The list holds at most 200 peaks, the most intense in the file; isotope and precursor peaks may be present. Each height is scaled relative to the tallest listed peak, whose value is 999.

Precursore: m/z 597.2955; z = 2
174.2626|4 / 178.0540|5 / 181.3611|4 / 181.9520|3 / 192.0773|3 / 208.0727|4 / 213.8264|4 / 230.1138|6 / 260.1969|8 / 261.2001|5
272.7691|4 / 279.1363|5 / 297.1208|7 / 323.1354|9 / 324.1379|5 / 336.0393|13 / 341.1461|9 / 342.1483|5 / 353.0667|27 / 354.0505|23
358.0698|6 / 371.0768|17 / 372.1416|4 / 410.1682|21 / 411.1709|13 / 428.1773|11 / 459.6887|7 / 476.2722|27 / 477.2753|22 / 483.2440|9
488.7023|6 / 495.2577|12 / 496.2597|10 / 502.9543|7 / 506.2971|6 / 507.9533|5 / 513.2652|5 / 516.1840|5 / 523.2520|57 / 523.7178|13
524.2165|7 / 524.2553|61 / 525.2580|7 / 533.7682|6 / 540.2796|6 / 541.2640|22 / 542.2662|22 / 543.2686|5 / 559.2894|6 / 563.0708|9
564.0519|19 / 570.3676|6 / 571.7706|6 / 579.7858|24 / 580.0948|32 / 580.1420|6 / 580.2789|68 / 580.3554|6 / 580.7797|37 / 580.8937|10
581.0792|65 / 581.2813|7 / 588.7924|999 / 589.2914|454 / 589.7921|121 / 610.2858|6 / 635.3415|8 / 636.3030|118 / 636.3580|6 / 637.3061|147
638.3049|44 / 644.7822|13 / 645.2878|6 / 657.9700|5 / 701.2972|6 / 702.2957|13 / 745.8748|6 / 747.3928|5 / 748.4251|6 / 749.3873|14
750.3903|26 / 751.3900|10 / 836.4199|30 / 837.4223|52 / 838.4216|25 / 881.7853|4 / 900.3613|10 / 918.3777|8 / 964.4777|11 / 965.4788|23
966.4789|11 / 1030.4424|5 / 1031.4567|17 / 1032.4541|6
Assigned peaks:
| m/z | ion |
|---|---|
| 230.1138 | b2 |
| 260.1969 | y2 |
| 341.1461 | b3-NH3 |
| 428.1773 | b4-NH3 |
| 476.2722 | y4 |
| 540.2796 | b5-H2O |
| 541.2640 | b5-NH3 |
| 636.3030 | y5 |
| 701.2972 | b6-NH3 |
| 749.3873 | y6 |
| 836.4199 | y7 |
| 964.4777 | y8 |
Putative IDs:
- QTQSIC(+57.02)SELK, high
Modifications: carbamidomethylation on C6
Precursor mass error: +0.6 ppm
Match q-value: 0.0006
Source protein: Glycerol kinase (glpK, P63741)
Location: 106-115
Species: Staphylococcus aureus
Measured neutral mass: 1192.576 Da
Order not fixed by the main ion series: Q1-T2, S7-E8, L9-K10

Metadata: The material is from Staphylococcus aureus. Proteins were cut into peptides with trypsin. The peptide ions were fragmented by CID; the mass spectrometer was LTQ Orbitrap.